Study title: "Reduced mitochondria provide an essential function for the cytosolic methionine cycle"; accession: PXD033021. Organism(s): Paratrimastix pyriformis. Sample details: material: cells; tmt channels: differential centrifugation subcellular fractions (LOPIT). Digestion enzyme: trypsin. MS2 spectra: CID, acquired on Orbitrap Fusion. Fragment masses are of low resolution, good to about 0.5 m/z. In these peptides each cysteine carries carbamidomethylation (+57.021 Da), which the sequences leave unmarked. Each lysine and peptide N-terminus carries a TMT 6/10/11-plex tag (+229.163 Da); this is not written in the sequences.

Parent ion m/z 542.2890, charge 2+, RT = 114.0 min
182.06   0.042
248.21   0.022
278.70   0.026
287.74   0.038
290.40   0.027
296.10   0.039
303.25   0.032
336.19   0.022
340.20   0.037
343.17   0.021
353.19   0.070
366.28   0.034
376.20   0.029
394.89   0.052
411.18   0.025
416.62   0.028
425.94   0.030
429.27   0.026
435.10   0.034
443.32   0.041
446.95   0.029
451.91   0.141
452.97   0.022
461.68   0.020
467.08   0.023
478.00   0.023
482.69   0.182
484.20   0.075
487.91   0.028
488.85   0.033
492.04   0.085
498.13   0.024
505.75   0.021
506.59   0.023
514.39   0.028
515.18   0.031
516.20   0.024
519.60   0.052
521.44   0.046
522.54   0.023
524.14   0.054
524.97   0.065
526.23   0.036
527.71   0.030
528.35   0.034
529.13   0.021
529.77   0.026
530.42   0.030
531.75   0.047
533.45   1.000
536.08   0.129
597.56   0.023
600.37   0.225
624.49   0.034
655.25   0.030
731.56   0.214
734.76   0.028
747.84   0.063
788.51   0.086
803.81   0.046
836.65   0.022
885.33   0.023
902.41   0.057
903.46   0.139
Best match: VSLAMGNY - 0.99
Chemical formula: C45[13C]4H79N10[15N]O14S
Calculated mass: 1082.5633 Da
Precursor error: +0.1 ppm
Matched intensity: 44%
Cleavages seen: 4 of 7
Source protein: COP9 signalosome complex subunit 1 (PAPYR_806, A0ABQ8UWF7)
Protein positions: 194-201
Taxon: Paratrimastix pyriformis
Measured neutral mass: 1082.563 Da
Peptide ends: one end was not made by the enzyme
Fragment matches: 182.06 y1, 296.10 y2, 353.19 y3, 484.20 y4, 600.37 b4, 731.56 b5, 788.51 b6, 902.41 b7, 533.45 p-H2O 2+